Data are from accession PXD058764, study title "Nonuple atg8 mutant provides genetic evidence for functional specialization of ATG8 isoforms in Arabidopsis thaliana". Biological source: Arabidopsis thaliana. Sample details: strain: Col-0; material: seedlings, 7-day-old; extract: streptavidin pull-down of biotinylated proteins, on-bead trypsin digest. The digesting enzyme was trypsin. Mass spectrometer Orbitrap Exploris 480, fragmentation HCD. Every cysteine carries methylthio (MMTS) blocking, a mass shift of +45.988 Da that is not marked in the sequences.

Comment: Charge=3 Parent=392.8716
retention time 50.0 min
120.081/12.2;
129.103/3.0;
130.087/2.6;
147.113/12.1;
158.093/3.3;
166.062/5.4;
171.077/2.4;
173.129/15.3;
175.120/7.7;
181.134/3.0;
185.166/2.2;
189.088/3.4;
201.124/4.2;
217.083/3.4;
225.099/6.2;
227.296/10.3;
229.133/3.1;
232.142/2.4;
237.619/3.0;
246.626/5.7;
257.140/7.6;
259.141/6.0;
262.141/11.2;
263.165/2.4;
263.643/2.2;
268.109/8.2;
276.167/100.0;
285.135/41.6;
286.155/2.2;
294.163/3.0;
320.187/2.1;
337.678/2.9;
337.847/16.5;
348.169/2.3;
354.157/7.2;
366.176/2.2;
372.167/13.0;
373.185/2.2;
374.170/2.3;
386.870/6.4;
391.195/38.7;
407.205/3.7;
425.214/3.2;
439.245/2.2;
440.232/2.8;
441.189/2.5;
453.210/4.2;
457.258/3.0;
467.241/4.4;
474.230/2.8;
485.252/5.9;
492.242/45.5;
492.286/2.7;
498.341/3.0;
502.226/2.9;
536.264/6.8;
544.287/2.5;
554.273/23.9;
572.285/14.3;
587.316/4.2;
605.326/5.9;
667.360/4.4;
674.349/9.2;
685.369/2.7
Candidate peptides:
  FHSLSLTDTR, probability 0.99
Molecular formula: C51H81N15O17; Theoretical neutral mass: 1175.5935 Da; Precursor error: -0.4 ppm; Matched intensity: 77%; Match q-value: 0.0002; Observed mass: 1175.593 Da; Specificity: one end was not made by the enzyme
What each peak is: imm. F (120.081), y1-NH3 (158.093), int. SL-CO (173.129), y1 (175.120), int. TD-CO (189.088), int. SL (201.124), int. TD (217.083), int. HS (225.099), y4-H2O++ (237.619), y4++ (246.626), a2 (257.140), y2-NH3 (259.141), y2 (276.167), b2 (285.135), y5-H2O++ (294.163), y6-H2O++ (337.678), b3-H2O (354.157), b3 (372.167), y3-H2O (373.185), y3-NH3 (374.170), precursor-H2O+++ (386.870), y3 (391.195), int. HSLS (425.214), a4 (457.258), b4-H2O (467.241), y4-H2O (474.230), b4 (485.252), y4 (492.242), a5 (544.287), b5-H2O (554.273), b5 (572.285), y5-H2O (587.316), y5 (605.326), b6-H2O (667.360), y6-H2O (674.349), b6 (685.369)